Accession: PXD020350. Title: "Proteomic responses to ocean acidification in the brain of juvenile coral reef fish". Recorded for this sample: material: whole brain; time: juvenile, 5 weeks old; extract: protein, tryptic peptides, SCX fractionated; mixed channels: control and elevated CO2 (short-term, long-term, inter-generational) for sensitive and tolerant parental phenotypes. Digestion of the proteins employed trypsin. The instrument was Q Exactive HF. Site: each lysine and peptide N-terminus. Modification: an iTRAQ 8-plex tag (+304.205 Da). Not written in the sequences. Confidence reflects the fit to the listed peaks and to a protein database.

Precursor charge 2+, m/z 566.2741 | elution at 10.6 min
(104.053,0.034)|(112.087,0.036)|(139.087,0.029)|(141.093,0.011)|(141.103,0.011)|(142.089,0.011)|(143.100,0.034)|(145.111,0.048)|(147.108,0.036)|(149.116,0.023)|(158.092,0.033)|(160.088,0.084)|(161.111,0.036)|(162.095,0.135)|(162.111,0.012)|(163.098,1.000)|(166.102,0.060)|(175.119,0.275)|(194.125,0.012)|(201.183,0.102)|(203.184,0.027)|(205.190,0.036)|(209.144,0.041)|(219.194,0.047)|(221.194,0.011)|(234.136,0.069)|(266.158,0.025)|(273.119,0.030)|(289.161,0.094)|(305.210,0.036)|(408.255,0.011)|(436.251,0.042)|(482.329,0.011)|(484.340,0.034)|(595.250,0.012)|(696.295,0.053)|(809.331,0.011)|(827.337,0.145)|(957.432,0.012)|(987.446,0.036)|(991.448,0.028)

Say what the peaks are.
175.119 [y1], 696.295 [y6], 436.251 [b1], 112.087 [imm. R-NH3], 305.210 [whole tag], 104.053 [imm. M], 158.092 [y1-NH3], 273.119 [y2-NH3], 595.250 [y5], 957.432 [b6], 408.255 [a1]

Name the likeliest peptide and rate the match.
MTSSMDR
Certainty: 0.95
Alternatives: none found